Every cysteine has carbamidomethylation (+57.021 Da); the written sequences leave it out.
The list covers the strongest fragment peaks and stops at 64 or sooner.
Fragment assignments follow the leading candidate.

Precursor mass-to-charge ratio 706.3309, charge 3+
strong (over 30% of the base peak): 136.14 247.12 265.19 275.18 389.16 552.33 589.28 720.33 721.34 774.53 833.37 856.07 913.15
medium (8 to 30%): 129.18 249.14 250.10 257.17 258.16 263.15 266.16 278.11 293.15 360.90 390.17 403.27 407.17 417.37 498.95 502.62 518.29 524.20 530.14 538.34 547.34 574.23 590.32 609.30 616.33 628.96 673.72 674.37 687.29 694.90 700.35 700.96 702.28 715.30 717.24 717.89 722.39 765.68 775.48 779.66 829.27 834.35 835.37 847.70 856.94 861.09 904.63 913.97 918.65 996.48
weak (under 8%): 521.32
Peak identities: 275.18 (y2) | 403.27 (y3) | 518.29 (y4) | 589.28 (y5) | 720.33 (y6) | 360.90 (y6++) | 833.37 (y7) | 417.37 (y7++) | 996.48 (y8) | 498.95 (y8++) | 774.53 (y13++) | 856.07 (y14++) | 913.15 (y15++) | 293.15 (b2) | 407.17 (b3) | 257.17 (y2-H2O) | 258.16 (y2-NH3) | 389.16 (b3-H2O) | 265.19 (a2) | 700.35 (precursor-H2O+++) | 136.14 (Imm-Y) | 390.17 (b3-H2O isotope) | 590.32 (y5 isotope) | 721.34 (y6 isotope) | 834.35 (y7 isotope)
Sequences that fit: {"EYNYNSHNVYIMADKQK": "high"}
Elemental formula: C93H137N25O30S | Theoretical neutral mass: 2115.9684 Da | Precursor error: +1.2 ppm | Observed mass: 2115.971 Da | Termini: one end was not made by the enzyme

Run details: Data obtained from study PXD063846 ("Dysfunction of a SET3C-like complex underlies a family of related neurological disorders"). The sample originates from Mus musculus. The sample: material: cells; treatment: bait: wild-type EGFP-ANKRD11. Enzyme used for proteolysis: trypsin. Spectra were acquired by HCD fragmentation. Low-resolution MS/MS; allow 0.5 m/z on fragment masses.